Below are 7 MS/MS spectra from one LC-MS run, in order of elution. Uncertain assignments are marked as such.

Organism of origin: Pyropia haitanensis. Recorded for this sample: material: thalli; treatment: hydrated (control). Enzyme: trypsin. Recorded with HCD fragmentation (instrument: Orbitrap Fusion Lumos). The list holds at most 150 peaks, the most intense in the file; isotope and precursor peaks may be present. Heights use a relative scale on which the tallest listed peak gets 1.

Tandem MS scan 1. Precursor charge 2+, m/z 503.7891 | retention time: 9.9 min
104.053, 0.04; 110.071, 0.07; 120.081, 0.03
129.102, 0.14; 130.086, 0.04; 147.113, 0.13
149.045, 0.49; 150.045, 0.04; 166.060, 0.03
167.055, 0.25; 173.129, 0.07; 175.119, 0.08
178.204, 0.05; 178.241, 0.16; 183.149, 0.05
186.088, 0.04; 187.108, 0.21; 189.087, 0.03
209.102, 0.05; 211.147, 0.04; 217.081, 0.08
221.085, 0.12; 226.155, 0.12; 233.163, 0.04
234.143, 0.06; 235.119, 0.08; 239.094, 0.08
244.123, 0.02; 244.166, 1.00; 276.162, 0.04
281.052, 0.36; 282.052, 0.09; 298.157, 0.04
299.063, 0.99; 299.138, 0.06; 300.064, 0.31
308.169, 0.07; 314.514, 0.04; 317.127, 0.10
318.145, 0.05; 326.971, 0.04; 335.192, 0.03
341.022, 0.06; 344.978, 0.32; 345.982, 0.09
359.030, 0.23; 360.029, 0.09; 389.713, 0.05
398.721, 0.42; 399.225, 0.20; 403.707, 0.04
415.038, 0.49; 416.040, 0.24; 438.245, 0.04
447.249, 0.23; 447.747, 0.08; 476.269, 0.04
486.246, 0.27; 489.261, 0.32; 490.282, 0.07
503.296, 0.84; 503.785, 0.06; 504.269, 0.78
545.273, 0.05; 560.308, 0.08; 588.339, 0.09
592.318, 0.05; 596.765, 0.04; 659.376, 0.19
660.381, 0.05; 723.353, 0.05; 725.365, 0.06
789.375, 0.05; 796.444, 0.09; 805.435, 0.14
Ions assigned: 110.071 [imm(H)]; 129.102 [y(1)-H2O]; 130.086 [y(1)-NH3]; 147.113 [y(1)]; 183.149 [a(2)]; 211.147 [b(2)]; 234.143 [y(2)]; 335.192 [y(3)]; 389.713 [y(8)-H2O++]; 398.721 [y(8)++]; 399.225 [y(8)++ 13C]; 438.245 [y(9)-H2O++]; 447.249 [y(9)++]; 447.747 [y(9)++ 13C]; 489.261 [y(5)]; 588.339 [y(6)]; 659.376 [y(7)]; 660.381 [y(7) 13C]; 796.444 [y(8)]
Peptide: LPHAVPGTSK
Match confidence: near certain
Could also be: none close
Mods: none; Elemental formula: C45H75N13O13; Explained intensity: 20%; Stretches of unproven order: P6-G7

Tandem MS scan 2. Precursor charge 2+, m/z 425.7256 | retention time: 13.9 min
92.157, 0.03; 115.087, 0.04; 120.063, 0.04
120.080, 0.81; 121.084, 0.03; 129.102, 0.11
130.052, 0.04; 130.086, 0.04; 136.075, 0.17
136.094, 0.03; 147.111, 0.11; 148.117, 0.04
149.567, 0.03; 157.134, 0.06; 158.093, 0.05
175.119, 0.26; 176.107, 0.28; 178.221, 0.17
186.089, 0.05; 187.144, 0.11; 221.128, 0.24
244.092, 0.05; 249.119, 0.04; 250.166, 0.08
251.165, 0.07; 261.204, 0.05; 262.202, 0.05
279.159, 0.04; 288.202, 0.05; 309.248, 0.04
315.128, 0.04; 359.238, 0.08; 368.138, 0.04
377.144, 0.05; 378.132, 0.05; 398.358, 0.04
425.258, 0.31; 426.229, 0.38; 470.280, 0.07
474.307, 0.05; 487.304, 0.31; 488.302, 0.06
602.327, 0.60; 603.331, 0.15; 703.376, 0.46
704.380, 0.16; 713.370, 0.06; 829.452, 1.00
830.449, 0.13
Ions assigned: 120.080 [imm(F)]; 121.084 [imm(F) 13C]; 158.093 [y(1)-NH3]; 175.119 [y(1)]; 221.128 [a(2)]; 244.092 [internal DQ]; 249.119 [b(2)]; 288.202 [y(2)]; 315.128 [internal DQA]; 359.238 [y(3)]; 470.280 [y(4)-NH3]; 487.304 [y(4)]; 602.327 [y(5)]; 603.331 [y(5) 13C]; 703.376 [y(6)]; 704.380 [y(6) 13C]
Peptide: FTDQALR
Match confidence: near certain
Could also be: none close
Mods: none; Elemental formula: C37H59N11O12; Explained intensity: 47%; Stretches of unproven order: none

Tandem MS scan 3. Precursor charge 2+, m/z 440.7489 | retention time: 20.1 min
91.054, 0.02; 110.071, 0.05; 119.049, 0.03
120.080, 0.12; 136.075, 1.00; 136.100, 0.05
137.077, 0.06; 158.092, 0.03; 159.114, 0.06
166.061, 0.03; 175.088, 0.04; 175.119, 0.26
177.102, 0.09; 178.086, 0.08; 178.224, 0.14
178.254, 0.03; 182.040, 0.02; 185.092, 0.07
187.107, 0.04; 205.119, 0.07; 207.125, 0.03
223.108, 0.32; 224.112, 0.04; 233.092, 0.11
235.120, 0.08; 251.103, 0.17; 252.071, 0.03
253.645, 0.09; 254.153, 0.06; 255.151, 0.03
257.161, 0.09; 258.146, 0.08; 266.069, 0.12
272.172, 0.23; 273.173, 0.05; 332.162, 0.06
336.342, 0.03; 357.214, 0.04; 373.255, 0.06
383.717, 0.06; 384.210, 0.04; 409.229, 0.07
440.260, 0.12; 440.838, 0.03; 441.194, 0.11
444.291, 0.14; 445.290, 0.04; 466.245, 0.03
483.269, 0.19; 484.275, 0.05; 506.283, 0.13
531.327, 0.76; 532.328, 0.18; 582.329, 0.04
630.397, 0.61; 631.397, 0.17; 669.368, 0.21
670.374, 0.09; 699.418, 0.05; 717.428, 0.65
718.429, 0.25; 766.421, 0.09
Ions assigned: 136.075 [imm(Y)]; 137.077 [imm(Y) 13C]; 158.092 [y(1)-NH3]; 159.114 [internal SV-CO]; 175.119 [y(1)]; 187.107 [internal SV]; 223.108 [a(2)]; 224.112 [a(2) 13C]; 233.092 [b(2)-H2O]; 251.103 [b(2)]; 257.161 [y(2)-NH3]; 258.146 [internal VSA]; 332.162 [b(3)-H2O]; 357.214 [internal VSAV]; 373.255 [y(3)]; 444.291 [y(4)]; 445.290 [y(4) 13C]; 531.327 [y(5)]; 532.328 [y(5) 13C]; 630.397 [y(6)]; 631.397 [y(6) 13C]; 699.418 [y(7)-H2O]; 717.428 [y(7)]; 718.429 [y(7) 13C]
Peptide: YSVSAVVR
Match confidence: near certain
Could also be: none close
Mods: none; Elemental formula: C39H65N11O12; Explained intensity: 65%; Stretches of unproven order: none

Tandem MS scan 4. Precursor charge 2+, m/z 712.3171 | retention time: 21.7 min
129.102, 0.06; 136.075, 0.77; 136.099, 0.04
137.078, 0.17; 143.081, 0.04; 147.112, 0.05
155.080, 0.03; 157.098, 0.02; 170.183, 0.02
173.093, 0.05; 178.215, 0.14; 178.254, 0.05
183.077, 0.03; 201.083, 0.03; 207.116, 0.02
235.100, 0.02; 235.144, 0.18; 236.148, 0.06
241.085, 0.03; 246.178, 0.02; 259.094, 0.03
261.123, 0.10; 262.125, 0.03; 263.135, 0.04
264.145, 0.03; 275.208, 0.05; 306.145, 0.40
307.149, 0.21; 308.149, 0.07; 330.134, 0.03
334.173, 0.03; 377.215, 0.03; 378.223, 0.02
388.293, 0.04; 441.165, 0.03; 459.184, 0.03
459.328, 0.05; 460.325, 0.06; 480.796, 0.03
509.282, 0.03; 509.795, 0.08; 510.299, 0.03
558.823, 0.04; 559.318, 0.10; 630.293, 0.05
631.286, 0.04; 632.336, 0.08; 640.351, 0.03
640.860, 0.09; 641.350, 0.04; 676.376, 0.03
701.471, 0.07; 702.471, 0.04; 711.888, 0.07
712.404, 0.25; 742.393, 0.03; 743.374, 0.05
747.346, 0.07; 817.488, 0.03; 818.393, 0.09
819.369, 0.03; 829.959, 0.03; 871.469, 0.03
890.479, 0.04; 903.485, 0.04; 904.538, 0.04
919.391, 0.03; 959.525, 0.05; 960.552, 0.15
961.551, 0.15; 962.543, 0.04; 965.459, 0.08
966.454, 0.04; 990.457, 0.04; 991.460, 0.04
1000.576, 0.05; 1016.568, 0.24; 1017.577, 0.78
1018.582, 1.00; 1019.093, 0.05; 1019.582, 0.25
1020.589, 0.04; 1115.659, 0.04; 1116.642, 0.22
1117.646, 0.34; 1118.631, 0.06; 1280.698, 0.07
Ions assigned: 129.102 [y(1)-H2O]; 147.112 [y(1)]; 173.093 [a(2)]; 183.077 [b(2)-H2O]; 201.083 [b(2)]; 246.178 [y(2)]; 330.134 [b(3)]; 441.165 [b(4)-H2O]; 632.336 [y(6)]; 747.346 [y(7)]; 818.393 [y(8)]; 965.459 [y(9)]
Peptide: EAEEFADADAEVK
Match confidence: very likely
Could also be: none close
Mods: none; Elemental formula: C60H90N14O26; Explained intensity: 7%; Stretches of unproven order: E1-A2, A8-E11

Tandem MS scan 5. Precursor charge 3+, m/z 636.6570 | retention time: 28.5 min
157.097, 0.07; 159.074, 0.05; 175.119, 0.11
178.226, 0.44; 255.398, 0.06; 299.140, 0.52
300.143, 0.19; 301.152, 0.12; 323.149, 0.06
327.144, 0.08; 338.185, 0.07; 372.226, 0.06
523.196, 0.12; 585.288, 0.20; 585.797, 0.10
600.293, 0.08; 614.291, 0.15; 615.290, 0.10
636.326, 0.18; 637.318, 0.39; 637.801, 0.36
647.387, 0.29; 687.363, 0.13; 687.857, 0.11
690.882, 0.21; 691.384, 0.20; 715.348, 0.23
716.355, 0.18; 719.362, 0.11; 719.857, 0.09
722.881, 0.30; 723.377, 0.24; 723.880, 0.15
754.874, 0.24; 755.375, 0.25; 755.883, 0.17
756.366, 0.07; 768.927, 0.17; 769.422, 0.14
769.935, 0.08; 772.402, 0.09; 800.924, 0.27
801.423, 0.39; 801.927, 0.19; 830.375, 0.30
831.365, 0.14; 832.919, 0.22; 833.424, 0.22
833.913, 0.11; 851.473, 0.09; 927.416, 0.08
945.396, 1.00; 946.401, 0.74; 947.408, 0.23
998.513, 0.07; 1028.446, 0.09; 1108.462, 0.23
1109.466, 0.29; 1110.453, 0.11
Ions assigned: nothing assigned
Peptide: not identified

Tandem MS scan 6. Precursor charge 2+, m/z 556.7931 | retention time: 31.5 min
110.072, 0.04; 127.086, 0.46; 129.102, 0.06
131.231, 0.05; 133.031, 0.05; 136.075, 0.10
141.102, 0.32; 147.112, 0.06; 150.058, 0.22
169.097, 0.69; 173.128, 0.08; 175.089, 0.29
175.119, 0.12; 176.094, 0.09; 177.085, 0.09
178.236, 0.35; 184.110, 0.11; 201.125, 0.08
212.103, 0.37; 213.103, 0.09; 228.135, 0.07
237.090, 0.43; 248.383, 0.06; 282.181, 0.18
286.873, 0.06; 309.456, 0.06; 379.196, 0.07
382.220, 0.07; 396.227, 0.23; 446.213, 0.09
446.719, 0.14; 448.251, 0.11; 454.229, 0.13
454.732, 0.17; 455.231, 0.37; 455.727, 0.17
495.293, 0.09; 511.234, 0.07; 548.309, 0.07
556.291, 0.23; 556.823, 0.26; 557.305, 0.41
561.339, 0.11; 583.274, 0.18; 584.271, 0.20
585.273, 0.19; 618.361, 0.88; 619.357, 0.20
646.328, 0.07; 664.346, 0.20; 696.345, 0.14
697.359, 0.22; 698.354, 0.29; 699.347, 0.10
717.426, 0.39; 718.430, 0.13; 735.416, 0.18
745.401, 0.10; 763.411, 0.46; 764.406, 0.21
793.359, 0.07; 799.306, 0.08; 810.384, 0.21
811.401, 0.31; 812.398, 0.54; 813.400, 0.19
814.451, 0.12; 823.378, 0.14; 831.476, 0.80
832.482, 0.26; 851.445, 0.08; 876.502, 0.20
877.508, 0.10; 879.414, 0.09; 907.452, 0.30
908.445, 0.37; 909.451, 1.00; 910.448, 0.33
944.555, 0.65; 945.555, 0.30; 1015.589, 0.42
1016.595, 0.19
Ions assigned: nothing assigned
Peptide: no peptide assigned

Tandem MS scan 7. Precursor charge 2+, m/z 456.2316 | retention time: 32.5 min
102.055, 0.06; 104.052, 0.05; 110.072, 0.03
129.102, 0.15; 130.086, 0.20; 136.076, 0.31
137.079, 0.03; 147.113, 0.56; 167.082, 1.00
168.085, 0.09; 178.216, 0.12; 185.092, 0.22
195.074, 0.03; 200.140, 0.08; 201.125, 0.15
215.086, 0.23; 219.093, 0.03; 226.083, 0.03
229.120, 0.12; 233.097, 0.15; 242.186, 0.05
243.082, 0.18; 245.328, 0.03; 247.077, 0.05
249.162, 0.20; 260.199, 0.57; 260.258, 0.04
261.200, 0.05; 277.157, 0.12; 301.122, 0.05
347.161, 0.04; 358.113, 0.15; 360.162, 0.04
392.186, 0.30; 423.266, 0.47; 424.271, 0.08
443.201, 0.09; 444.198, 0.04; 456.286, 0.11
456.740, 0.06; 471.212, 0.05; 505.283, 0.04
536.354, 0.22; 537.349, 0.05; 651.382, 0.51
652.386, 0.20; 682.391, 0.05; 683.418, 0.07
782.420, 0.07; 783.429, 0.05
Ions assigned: 102.055 [a(1)]; 104.052 [imm(M)]; 129.102 [y(1)-H2O]; 130.086 [y(1)-NH3]; 136.076 [imm(Y)]; 137.079 [imm(Y) 13C]; 147.113 [y(1)]; 201.125 [internal DL-CO]; 229.120 [internal DL]; 233.097 [a(2)]; 243.082 [b(2)-H2O]; 247.077 [internal MD]; 249.162 [internal LY-CO]; 260.199 [y(2)]; 261.200 [y(2) 13C]; 277.157 [internal LY]; 358.113 [b(3)-H2O]; 360.162 [internal MDL]; 392.186 [internal DLY]; 423.266 [y(3)]; 424.271 [y(3) 13C]; 536.354 [y(4)]; 651.382 [y(5)]; 652.386 [y(5) 13C]; 782.420 [y(6)]; 783.429 [y(6) 13C]
Peptide: EMDLYLK
Match confidence: near certain
Could also be: none close
Mods: none; Elemental formula: C41H66N8O13S; Explained intensity: 66%; Stretches of unproven order: none